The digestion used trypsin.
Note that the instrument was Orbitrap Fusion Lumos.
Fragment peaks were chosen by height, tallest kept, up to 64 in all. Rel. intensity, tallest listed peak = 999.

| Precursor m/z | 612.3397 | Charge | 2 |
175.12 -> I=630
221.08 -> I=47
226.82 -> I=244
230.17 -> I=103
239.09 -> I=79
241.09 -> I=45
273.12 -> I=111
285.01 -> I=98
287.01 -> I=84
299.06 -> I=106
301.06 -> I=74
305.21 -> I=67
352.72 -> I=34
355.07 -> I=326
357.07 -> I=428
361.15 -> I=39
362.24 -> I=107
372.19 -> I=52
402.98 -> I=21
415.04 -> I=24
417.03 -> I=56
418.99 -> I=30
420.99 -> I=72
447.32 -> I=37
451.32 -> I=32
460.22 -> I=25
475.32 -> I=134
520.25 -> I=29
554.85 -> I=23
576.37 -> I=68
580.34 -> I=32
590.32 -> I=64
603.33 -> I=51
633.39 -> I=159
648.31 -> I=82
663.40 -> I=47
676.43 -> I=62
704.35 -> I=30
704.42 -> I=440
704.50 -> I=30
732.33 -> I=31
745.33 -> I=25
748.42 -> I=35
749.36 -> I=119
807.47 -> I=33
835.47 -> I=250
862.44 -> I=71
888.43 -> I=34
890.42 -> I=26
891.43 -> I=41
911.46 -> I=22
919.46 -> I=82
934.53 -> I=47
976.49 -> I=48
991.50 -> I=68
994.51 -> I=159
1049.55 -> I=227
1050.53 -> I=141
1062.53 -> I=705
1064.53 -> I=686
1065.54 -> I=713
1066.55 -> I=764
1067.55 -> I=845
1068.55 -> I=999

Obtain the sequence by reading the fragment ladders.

Converting the precursor at m/z 612.3397 (2+) to neutral mass gives 1222.665 Da.

The y ladder begins at 19.018 (water plus a proton) and is read from the C-terminus:
y1 175.12: +156.10 = R
y(n) 520.25: +345.13 = unidentified residues
y(n) 648.31: +128.06 = possibly Q, or A + G
y(n) 749.36: +101.05 = T
y(n) 862.44: +113.08 = L/I
Whole peptide (MH+) minus the last y ion: 361.23 = G with the terminal +304.21

b ladder from the N-terminus, baseline proton = 1.007:
b1 362.24: +361.23 = G with the terminal +304.21
b2 475.32: +113.08 = L/I
b3 576.37: +101.05 = T
b4 633.39: +57.02 = G
b5 704.42: +71.03 = A
b6 835.47: +131.05 = M
b7 934.53: +99.06 = V
b8 1049.55: +115.02 = D
End of the b ladder to MH+ - H2O: 156.11 = R

Record: peptide (+304.21)-GITGAMVDR, matched; mass 1222.666 Da, calculated. The mass differences alone cannot distinguish L from I.

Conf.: 99%
Peaks accounted for:
y1	175.12
b5	704.42
b6	835.47
b8	1049.55
b4	633.39
b2	475.32
y7	749.36
y2-NH3	273.12
b1	362.24
y6	648.31
y8	862.44
b3	576.37
tag ion	305.21
a5	676.43
y3-NH3	372.19
parent-H2O²⁺	603.33
b7	934.53
int(TGAM)	361.15
a2	447.32
a6	807.47
y7-NH3	732.33
y4	520.25